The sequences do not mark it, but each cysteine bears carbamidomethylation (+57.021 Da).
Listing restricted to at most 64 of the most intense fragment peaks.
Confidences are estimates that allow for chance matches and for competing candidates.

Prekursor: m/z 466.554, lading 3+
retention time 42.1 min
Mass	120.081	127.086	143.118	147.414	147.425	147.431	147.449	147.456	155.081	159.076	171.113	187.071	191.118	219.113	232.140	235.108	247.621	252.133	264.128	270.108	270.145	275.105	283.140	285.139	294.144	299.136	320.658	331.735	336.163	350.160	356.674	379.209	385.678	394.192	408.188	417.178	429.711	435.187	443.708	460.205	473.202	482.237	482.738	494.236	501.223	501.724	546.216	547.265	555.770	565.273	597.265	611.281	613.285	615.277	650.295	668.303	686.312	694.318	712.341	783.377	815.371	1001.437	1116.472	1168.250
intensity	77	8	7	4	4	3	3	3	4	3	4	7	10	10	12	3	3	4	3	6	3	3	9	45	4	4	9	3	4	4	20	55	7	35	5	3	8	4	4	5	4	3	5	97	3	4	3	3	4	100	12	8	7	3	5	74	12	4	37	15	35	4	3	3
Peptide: GPDFTPAFADFGR [0.98]
Modifications: none
Formula: C65H88N16O19
Theoretical neutral mass: 1396.6412 Da
Neutral mass: 1396.640 Da
Identified fragments: 565.273 is y5, 494.236 is y4, 120.081 is imm. F, 668.303 is b7-H2O, 379.209 is y3, 712.341 is y6, 815.371 is b8-H2O, 356.674 is y6^2, 783.377 is y7, 686.312 is b7, 597.265 is b6-H2O, 232.140 is y2, 219.113 is internal AF, 191.118 is internal AF-CO, 283.140 is y5^2, 127.086 is a2, 187.071 is internal AD, 613.285 is y11-H2O^2, 270.108 is b3, 155.081 is b2, 555.770 is y10-H2O^2, 1001.437 is b10-H2O, 252.133 is internal TPA-H2O, 159.076 is internal AD-CO, 247.621 is y4^2, 615.277 is b6, 417.178 is b4, 482.237 is y9-H2O^2, 547.265 is y5-H2O, 270.145 is internal TPA

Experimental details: Sample details: run type: standard. MS2 fragmentation method: HCD. Sample: chemically synthesised peptides.